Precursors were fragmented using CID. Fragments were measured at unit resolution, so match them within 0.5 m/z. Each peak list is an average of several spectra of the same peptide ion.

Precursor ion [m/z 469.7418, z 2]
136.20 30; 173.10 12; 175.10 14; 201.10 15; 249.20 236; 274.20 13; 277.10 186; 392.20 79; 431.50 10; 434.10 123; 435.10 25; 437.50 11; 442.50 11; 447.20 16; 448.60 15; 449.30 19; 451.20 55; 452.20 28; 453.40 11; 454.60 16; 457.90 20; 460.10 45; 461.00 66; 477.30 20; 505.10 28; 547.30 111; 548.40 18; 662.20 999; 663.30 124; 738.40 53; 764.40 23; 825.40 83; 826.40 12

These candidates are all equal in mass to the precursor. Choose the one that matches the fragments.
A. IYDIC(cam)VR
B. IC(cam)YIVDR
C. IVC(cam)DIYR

A - IYDIC(cam)VR.

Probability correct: 99%
Assignments: 662.20 is y(5) | 249.20 is a(2) | 277.10 is b(2) | 663.30 is y(5) M+1 | 434.10 is y(3) | 547.30 is y(4) | 825.40 is y(6) | 392.20 is b(3) | 461.00 is precursor-18^2+ | 136.20 is Imm-Y | 505.10 is b(4) | 435.10 is y(3) M+1 | 764.40 is b(6) | 548.40 is y(4) M+1 | 175.10 is y(1) | 826.40 is y(6) M+1